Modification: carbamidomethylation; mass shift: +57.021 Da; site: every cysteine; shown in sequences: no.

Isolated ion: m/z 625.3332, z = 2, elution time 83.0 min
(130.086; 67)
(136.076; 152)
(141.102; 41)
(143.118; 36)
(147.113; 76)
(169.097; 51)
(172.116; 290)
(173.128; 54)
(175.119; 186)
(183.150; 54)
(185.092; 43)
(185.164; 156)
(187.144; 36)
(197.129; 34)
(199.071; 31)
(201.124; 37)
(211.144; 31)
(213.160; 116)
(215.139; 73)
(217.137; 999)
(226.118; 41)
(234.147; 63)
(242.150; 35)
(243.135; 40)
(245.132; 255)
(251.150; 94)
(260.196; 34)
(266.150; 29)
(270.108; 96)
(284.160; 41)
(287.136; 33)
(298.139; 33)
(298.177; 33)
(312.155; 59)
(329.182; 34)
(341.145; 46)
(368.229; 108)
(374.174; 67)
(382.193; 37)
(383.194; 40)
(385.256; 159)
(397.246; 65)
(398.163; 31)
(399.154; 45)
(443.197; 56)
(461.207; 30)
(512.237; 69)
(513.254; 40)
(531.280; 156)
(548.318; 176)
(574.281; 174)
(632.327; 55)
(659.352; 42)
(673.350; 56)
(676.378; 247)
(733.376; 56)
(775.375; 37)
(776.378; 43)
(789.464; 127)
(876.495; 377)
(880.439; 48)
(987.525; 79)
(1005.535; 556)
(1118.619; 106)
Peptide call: MLESIQYPLR
Probability: 99%
Modifications: none
Elemental formula: C56H92N14O16S
Theoretical neutral mass: 1248.6536 Da
Mass error: -1.4 ppm
Intensity explained: 62%
Backbone bonds with an ion: 8 of 9
From protein: Bifunctional protein FolD (folD, Q1LP48)
Measured neutral mass: 1248.652 Da
Order not shown by the fragments: P8-L9
Assignments: imm. Y = 136.076, int SI-CO = 173.128, y1 = 175.119, int PL-CO = 183.150, int SI = 201.124, int PL = 211.144, int LE-CO = 215.139, a2 = 217.137, int IQ = 242.150, int LE = 243.135, b2 = 245.132, int SIQ = 329.182, y3-NH3 = 368.229, b3 = 374.174, y3 = 385.256, b4-H2O = 443.197, b4 = 461.207, y4 = 548.318, y5-NH3 = 659.352, y5 = 676.378, y6 = 789.464, y7 = 876.495, y8-H2O = 987.525, y8 = 1005.535, y9 = 1118.619

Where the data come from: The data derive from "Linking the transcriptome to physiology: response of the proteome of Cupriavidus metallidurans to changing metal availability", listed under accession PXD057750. organism=Cupriavidus metallidurans CH34. Sample details: medium: Tris-buffered mineral salt medium with sodium gluconate. Protease: trypsin. Run on Orbitrap Exploris 480, fragmented with HCD.